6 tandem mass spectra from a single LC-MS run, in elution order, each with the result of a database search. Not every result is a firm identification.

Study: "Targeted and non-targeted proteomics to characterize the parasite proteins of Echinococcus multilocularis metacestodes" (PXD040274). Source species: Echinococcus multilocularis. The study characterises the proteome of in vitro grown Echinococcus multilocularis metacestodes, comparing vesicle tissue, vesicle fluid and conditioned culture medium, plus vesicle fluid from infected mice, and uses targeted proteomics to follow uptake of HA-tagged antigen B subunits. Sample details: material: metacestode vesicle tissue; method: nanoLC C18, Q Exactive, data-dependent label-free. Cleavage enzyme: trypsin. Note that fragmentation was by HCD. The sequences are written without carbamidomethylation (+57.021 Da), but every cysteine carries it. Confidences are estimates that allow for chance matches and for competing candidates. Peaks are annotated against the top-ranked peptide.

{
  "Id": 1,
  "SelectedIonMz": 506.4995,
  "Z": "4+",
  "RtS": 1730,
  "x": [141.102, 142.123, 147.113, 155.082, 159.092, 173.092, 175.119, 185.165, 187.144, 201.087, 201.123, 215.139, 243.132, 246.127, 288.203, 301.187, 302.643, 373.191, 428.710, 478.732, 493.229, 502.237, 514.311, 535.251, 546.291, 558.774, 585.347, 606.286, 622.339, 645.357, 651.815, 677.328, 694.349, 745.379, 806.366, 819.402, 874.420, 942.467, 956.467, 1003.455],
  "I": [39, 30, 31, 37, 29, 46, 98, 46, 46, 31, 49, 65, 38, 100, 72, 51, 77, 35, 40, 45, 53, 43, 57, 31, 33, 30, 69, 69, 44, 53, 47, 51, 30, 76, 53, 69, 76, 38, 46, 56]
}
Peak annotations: 147.11 y1, 301.19 y3, 514.31 y5, 585.35 y6, 745.38 y7, 373.19 y7 2+, 874.42 y8, 1003.46 y9, 502.24 y9 2+, 558.77 y10 2+, 535.25 b5, 606.29 b6, 677.33 b7, 806.37 b8, 428.71 y8-H2O 2+, 493.23 y9-H2O 2+, 155.08 int. PG, 173.09 int. AE-CO, 201.09 int. AE, 215.14 int. IE-CO, 243.13 int. IE
Sequence: SGKFDAAEVIEECAGRPGK via the M+2 peak, probability 0.99

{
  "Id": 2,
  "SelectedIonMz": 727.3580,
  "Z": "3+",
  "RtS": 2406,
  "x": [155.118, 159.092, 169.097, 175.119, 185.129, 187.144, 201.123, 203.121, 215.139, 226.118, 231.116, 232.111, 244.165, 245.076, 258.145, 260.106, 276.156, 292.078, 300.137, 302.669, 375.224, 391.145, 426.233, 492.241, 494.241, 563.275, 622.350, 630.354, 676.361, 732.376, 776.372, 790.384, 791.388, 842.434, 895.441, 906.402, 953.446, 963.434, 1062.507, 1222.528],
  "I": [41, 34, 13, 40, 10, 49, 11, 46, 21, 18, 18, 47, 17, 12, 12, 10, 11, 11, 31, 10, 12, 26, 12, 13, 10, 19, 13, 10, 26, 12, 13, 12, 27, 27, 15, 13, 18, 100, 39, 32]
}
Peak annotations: 276.16 y2, 375.22 y3, 732.38 y6, 895.44 y7, 426.23 b5, 258.15 y2-H2O, 622.35 b7-H2O
Sequence: TGPAVLTIESADEYEDIVEK via the M+1 peak, probability 0.90

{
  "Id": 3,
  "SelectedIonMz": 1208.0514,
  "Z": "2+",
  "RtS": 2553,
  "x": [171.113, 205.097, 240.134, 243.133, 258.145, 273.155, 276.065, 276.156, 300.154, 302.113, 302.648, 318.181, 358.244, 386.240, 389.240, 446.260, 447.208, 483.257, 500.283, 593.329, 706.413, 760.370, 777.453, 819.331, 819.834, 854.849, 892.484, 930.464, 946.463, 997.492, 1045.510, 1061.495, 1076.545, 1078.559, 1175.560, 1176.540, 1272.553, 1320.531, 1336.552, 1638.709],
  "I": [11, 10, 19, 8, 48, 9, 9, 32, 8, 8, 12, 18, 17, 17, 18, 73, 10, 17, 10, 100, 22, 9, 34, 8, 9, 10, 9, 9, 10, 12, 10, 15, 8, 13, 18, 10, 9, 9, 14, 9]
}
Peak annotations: 276.16 y2, 389.24 y3, 446.26 y4, 593.33 y5, 706.41 y6, 777.45 y7, 892.48 y8, 1078.56 y9, 273.16 b3, 386.24 b4, 500.28 b5, 946.46 b9, 1061.50 b10, 1336.55 b12, 819.33 b14 2+, 854.85 b15 2+, 258.15 y2-H2O, 483.26 b5-NH3, 997.49 b10-CH4SO, 1272.55 b12-CH4SO, 358.24 a4, 1175.56 prec-CH4SO 2+, 171.11 int. GL, 205.10 int. FG, 243.13 int. LE, 276.07 int. DC, 300.15 int. EGL, 302.11 int. DW, 318.18 int. IFG, 819.83 b14 2+ isotope
Sequence: KGSINM[Oxidation]EGLDCDWDAIFGLEK via the M+1 peak, probability 0.99

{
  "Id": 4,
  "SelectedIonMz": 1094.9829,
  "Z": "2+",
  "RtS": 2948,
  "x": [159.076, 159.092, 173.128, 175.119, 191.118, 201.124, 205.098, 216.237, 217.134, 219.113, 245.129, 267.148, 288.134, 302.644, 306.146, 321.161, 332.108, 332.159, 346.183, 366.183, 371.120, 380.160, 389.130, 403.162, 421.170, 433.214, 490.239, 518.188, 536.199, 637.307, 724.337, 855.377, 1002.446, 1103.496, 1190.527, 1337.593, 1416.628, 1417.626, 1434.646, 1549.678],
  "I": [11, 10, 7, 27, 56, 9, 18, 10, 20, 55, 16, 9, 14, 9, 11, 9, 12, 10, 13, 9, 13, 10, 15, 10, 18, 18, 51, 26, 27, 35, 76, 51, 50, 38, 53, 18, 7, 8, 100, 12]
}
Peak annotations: 175.12 y1, 346.18 y3, 433.21 y4, 490.24 y5, 637.31 y6, 724.34 y7, 855.38 y8, 1002.45 y9, 1103.50 y10, 1190.53 y11, 1337.59 y12, 1434.65 y13, 1549.68 y14, 219.11 b2, 366.18 b3, 1416.63 y13-H2O, 1417.63 y13-NH3, 191.12 a2, 159.08 int. GT, 205.10 int. FG, 217.13 int. PF-CO, 245.13 int. PF, 288.13 int. FGT-H2O, 306.15 int. FGT, 332.11 int. TDD, 332.16 int. PFS, 389.13 int. GTDD, 421.17 int. FGTD
Sequence: AFFGTDDPFSTFMSFGSGNR via the M+1 peak, probability 0.99

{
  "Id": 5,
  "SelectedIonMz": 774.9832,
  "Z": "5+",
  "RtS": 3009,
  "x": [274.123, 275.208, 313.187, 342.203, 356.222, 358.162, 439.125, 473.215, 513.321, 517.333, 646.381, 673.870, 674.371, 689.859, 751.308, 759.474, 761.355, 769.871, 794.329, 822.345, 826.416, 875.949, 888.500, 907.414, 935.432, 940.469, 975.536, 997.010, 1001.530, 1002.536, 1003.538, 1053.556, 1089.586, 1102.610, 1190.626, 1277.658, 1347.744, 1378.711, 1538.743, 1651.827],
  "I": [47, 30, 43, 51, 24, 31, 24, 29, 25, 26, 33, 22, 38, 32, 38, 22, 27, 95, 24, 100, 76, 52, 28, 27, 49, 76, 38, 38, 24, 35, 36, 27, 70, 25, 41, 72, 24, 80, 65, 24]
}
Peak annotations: 275.21 y2, 517.33 y4, 646.38 y5, 759.47 y6, 888.50 y7, 975.54 y8, 1089.59 y9, 1190.63 y10, 1277.66 y11, 1378.71 y12, 689.86 y12 2+, 1538.74 y13, 769.87 y13 2+, 1651.83 y14, 826.42 y14 2+, 875.95 y15 2+, 940.47 y16 2+, 997.01 y17 2+, 1053.56 y18 2+, 313.19 b3, 473.22 b4, 751.31 b6, 822.35 b7, 935.43 b8, 761.36 y13-NH3 2+, 274.12 int. LC, 342.20 int. IEV, 358.16 int. DEL, 439.13 int. CYD
Sequence: AQLCYDAINGAGTDELALIEVICTSTNSEIEELKK via the M+2 peak, probability 0.80; alternatively AQLCYDAIN[Deamidated]GAGTDELALIEVICTSTNSEIEELKK via the M+1 peak, probability 0.15

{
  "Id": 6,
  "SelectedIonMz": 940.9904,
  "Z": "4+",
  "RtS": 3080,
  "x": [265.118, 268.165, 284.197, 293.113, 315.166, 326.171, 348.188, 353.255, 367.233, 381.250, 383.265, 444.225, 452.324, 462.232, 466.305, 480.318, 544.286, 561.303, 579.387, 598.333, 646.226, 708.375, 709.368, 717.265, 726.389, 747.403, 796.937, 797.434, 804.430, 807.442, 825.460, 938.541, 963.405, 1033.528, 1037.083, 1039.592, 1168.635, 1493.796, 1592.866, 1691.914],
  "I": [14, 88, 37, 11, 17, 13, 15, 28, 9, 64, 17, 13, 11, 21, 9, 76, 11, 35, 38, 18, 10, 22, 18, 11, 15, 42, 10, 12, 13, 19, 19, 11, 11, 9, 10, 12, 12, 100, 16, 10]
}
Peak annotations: 348.19 y3, 598.33 y5, 726.39 y6, 825.46 y7, 938.54 y8, 1039.59 y9, 1168.64 y10, 1493.80 y13, 747.40 y13 2+, 1592.87 y14, 796.94 y14 2+, 462.23 b4, 561.30 b5, 708.38 b6, 807.44 b7, 709.37 y6-NH3, 444.23 b4-H2O, 268.17 int. PVA, 284.20 int. VAI, 315.17 int. VSQ, 326.17 int. VPE, 381.25 int. PVAI, 383.27 int. VAIV, 480.32 int. PVAIV, 579.39 int. PVAIVV, 797.43 y14 2+ isotope
Sequence: FVSQVFVDGDTEQAYPVAIVVPEVETLVQHINSK via the M+3 peak, probability 0.90